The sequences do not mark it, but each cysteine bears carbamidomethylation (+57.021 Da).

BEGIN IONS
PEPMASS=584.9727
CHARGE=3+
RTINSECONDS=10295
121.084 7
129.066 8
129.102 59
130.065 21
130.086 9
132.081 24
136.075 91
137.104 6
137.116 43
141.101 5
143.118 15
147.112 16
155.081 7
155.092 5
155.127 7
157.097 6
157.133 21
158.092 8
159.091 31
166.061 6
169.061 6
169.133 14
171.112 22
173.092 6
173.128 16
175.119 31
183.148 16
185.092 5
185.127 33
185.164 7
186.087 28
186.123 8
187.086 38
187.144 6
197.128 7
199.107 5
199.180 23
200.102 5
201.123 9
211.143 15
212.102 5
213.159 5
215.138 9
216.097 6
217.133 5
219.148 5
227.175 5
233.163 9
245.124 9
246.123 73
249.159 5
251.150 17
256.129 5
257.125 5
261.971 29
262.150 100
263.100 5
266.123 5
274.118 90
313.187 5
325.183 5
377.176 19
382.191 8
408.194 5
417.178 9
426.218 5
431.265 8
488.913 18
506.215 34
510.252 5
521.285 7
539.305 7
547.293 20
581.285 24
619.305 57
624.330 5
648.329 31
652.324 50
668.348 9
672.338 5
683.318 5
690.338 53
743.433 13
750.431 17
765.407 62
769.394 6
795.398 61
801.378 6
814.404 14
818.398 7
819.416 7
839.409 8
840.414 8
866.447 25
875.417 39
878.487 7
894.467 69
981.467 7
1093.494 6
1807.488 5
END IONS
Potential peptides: {"LMHQAALLGQALQ[Deamidated]DSR": 0.99}
Modified residues: deamidation on Q13
Precursor error: -1.5 ppm
Matched intensity: 29%
Taxon: Homo sapiens
Measured neutral mass: 1751.896 Da
Peak assignments:
- 158.092: y1-NH3
- 175.119: y1
- 217.133: a2
- 245.124: y2-NH3
- 257.125: internal-GQA
- 262.150: y2
- 313.187: internal-QAL
- 377.176: y3
- 382.191: b3
- 506.215: y4
- 510.252: b4
- 581.285: b5
- 619.305: y5
- 624.330: a6
- 652.324: b6
- 672.338: y6-H2O
- 690.338: y6
- 765.407: b7
- 801.378: y7-NH3
- 818.398: y7
- 875.417: y8
- 878.487: b8

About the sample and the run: Organism of origin: Homo sapiens. Conditions of this sample: method: SILAC spike-in standard, Q Exactive LC-MS/MS. Peptides were produced with trypsin as the protease. The data were collected using HCD fragmentation.